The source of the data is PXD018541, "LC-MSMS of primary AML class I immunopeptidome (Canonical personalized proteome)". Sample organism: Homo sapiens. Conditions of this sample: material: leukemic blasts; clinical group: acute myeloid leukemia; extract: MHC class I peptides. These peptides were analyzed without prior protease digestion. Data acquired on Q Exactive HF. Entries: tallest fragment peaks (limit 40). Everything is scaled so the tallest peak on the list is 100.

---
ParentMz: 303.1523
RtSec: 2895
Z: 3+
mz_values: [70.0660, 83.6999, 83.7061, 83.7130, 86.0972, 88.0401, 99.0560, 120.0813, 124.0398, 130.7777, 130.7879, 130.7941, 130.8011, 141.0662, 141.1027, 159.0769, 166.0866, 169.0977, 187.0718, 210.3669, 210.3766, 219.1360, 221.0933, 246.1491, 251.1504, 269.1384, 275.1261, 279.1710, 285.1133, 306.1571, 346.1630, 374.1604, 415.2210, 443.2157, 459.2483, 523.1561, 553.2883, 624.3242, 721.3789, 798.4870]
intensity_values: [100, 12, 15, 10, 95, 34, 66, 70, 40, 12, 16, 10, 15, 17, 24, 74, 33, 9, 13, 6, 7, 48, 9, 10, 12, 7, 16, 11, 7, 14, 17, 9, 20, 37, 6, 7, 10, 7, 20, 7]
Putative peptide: DAPAHHLF [99%]
Modified residues: none; Theoretical neutral mass: 906.4348 Da; Matched intensity: 63%; Bonds covered: 5 of 7; Residues the ladder does not order: D1-A2
Fragment ions: 70.0660 -> imm(P), 86.0972 -> imm(L/I), 88.0401 -> a1, 120.0813 -> imm(F), 141.1027 -> int. AP-CO, 159.0769 -> a2, 166.0866 -> y1, 169.0977 -> int. AP, 187.0718 -> b2, 251.1504 -> int. HL, 275.1261 -> int. HH, 279.1710 -> y2, 306.1571 -> int. PAH, 346.1630 -> int. AHH, 443.2157 -> int. PAHH, 459.2483 -> int. AHHL, 553.2883 -> y4, 624.3242 -> y5, 721.3789 -> y6